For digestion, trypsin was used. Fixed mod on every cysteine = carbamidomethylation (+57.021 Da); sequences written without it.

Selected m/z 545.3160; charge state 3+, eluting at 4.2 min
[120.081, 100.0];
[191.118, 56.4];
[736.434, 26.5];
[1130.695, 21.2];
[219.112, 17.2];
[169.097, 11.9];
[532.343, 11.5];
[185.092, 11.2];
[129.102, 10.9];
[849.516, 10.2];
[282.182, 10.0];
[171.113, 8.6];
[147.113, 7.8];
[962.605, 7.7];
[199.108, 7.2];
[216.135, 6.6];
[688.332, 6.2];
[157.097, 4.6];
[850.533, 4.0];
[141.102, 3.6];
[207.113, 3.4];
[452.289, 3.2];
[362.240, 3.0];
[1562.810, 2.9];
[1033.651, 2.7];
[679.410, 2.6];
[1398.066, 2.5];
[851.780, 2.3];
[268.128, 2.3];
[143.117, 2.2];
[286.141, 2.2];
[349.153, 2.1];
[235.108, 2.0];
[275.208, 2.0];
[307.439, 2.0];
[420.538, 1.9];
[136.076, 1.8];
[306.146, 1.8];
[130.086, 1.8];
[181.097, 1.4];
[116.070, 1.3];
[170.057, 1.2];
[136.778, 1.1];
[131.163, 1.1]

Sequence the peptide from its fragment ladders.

The precursor at m/z 545.3160, charge 3+, has a neutral mass of 1632.926 Da.

Take water plus a proton (19.018) as the start and read the y series from the C-terminus:
y1 147.113: +128.095 = K
y2 275.208: +128.095 = K
y3 362.240: +87.032 = S
y5 532.343: +170.103 = possibly A + V, or G + L/I
y6 679.410: +147.067 = F
y7 736.434: +57.024 = G
y8 849.516: +113.082 = L/I
y9 962.605: +113.089 = L/I
y10 1033.651: +71.046 = A
y11 1130.695: +97.044 = P
Final y -> MH+: 503.24 = residues not identified by this step

From the N-terminus, the b series, with one proton (1.007) as its origin:
b2 219.112: +218.105 = possibly A + F
b3 306.146: +87.034 = S

Joining the ladders at b 306.146 and y 1130.695: 198.10 = possibly P + T

The steps fix <218.105>S<198.10>PALLGF<170.103>SKK, where a mass stands for residues that they leave open. L = Leu or Ile.

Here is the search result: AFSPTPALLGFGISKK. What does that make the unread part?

218.105 = AF (calculated 218.106)
198.10 = PT (calculated 198.100)
170.103 = GI (calculated 170.106)
Total: 1632.924 Da calculated, 1632.926 Da from the precursor.

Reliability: 99%
Assigned peaks:
F immonium: 120.08
y_1-H2O+: 129.10
y_1-NH3+: 130.09
internal PA-CO: 141.10
internal LG-CO: 143.12
y_1+: 147.11
internal SP-CO: 157.10
internal PA: 169.10
internal LG: 171.11
internal PT-H2O: 181.10
internal SP: 185.09
a_2+: 191.12
internal PT: 199.11
internal FS-CO: 207.11
internal SK: 216.14
b_2+: 219.11
internal FS: 235.11
internal SPT-H2O: 268.13
y_2+: 275.21
internal PAL: 282.18
internal SPT: 286.14
b_3+: 306.15
y_3+: 362.24
internal PALLG: 452.29
y_5+: 532.34
y_6+: 679.41
y_7+: 736.43
y_8+: 849.52
y_9+: 962.61
y_10+: 1033.65
y_11+: 1130.70